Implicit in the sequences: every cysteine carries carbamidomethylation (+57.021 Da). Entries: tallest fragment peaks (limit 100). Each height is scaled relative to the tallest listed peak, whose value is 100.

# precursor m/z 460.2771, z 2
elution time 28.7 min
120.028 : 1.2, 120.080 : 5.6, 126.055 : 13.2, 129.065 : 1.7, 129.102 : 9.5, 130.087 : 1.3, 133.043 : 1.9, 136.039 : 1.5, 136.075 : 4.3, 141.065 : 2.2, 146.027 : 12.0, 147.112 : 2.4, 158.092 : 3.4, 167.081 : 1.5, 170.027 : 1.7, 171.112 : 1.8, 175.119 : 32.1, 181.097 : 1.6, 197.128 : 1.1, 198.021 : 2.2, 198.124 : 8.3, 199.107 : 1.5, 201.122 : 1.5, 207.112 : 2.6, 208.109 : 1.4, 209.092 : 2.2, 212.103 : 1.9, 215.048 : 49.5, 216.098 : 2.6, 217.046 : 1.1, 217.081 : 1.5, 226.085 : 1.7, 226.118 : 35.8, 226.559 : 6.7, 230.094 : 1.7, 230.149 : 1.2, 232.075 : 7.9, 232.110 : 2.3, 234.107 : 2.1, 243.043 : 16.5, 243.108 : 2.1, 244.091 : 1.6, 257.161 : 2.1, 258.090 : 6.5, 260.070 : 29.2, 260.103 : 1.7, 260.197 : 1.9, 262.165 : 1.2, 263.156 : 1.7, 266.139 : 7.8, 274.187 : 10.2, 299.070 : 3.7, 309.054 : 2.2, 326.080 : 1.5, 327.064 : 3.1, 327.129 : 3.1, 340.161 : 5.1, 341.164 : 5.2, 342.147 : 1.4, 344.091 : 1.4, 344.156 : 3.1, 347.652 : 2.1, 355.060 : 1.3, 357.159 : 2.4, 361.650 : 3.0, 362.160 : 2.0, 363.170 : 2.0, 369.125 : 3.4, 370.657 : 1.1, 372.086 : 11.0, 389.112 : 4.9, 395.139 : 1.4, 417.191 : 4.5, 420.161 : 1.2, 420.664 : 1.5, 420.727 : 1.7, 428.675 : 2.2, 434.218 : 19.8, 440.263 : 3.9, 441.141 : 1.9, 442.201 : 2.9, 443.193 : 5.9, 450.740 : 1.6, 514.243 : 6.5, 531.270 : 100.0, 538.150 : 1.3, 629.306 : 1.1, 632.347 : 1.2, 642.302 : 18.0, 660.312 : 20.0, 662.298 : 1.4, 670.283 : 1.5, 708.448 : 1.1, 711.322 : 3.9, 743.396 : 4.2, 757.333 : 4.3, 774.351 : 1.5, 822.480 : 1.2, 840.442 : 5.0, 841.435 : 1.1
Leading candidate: PNLVAHLR
Posterior probability: 0.90
Runners-up: n/a
Calculated monoisotopic mass: 918.5399 Da
Error: -0.3 ppm
Bond coverage: 4 of 7
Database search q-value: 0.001
From protein: Metal-dependent hydrolase (CBS1_06545, A0ABX5QSC9)
Position in protein: 2-9
Protein's organism: Fervidobacterium changbaicum
Precursor neutral mass: 918.540 Da
Order not fixed by the main ion series: L3-H6
Fragment ions: y_1-17 at 158.092, y_1 at 175.119, b_2 at 212.103, b_6 at 632.347, y_6 at 708.448, y_7 at 822.480

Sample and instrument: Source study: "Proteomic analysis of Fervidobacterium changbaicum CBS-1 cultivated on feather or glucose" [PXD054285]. The material is from Fervidobacterium changbaicum. Sample conditions: strain: CBS-1; genome: CP026721. Peptides were produced with trypsin as the protease. Tandem mass spectra were obtained on Orbitrap Exploris 480.